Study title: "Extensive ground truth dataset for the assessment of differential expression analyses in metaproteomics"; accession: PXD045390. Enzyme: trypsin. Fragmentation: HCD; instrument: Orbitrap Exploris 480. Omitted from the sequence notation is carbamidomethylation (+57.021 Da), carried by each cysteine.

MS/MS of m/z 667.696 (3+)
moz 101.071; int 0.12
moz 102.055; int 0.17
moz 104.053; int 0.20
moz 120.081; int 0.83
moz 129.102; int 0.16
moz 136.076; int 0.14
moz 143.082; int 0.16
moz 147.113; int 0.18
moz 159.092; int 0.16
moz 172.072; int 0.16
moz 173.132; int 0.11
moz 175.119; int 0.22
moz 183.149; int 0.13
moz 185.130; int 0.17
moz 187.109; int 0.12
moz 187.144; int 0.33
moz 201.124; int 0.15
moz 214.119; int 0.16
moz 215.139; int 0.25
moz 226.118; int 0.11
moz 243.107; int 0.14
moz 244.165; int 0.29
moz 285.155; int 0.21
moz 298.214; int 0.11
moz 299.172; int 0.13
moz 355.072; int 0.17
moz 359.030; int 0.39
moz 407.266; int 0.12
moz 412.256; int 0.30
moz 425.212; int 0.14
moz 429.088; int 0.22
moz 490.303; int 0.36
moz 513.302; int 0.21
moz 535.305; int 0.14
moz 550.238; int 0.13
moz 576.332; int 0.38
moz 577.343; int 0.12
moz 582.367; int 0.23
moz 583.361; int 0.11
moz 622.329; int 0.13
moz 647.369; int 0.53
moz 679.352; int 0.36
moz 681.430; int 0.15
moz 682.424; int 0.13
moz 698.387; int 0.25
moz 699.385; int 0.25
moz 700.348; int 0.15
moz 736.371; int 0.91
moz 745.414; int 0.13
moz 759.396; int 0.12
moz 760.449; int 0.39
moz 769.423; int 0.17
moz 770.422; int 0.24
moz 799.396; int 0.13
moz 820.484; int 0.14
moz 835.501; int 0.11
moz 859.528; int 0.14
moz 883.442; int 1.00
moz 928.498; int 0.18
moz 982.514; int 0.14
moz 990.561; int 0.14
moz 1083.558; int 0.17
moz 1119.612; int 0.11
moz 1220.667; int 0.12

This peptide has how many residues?
A total of 21 residues.

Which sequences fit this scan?
1. GNASLPGALTEMVLAGATSLK (0.99)

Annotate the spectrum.
mz,ion
647.369,y7
760.449,y8
576.332,y6
104.053,imm(M)
147.113,y1
102.055,imm(E)
129.102,y1-H2O
172.072,b2
990.561,y10
243.107,b3
859.528,y9
425.212,b5-H2O
1220.667,y12
1119.612,y11

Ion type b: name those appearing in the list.
b2 and b3.

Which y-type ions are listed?
y1, y6, y7, y8, y9, y10, y11 and y12.

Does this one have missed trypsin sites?
None.

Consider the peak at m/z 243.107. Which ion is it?
m/z 243.107: b3, the first 3 residues (GNA), charge 1+.